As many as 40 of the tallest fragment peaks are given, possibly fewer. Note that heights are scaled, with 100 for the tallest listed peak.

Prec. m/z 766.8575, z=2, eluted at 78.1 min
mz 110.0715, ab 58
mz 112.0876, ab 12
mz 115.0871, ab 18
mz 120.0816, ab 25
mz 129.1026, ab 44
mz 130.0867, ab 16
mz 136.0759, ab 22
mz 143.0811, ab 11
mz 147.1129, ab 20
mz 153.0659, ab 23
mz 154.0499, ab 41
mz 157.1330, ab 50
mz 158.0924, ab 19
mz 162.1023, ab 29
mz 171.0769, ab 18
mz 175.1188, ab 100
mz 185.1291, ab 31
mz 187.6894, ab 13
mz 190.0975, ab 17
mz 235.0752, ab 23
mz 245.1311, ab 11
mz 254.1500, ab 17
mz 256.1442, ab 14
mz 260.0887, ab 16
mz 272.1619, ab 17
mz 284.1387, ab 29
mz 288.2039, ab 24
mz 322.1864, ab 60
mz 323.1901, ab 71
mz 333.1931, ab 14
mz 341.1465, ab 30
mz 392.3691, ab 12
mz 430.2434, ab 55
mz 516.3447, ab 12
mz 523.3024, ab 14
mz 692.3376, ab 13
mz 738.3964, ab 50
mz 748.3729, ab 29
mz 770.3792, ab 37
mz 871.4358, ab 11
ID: ALSM(ox)QDTPENPWK (confidence 0.99)
Formula: C66H101N17O23S
Precursor error: +1.8 ppm
Intensity explained: 30%
Cleavages seen: 7 of 12
Order taken from the database: A1-L2, M4-D6, P8-N10
Assigned peaks: y1 +K 147.1129, y2 +W 333.1931, y3 +P 430.2434, y6 +PEN 770.3792, y7 +T 871.4358, b2 +AL 185.1291, b3 +S 272.1619, y1-H2O 129.1026, y1-NH3 130.0867, b3-H2O 254.1500, a2 157.1330, PEN internal 341.1465

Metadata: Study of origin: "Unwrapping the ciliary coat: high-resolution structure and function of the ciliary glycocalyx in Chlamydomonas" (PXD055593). Source species: Chlamydomonas reinhardtii. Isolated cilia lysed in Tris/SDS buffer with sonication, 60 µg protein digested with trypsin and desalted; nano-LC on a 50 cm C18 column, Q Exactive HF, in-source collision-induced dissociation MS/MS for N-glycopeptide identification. Sample conditions: strain: M32; genotype: wild type; material: isolated cilia. Protein digestion was performed with trypsin. Acquisition details: instrument Q Exactive HF, fragmentation HCD.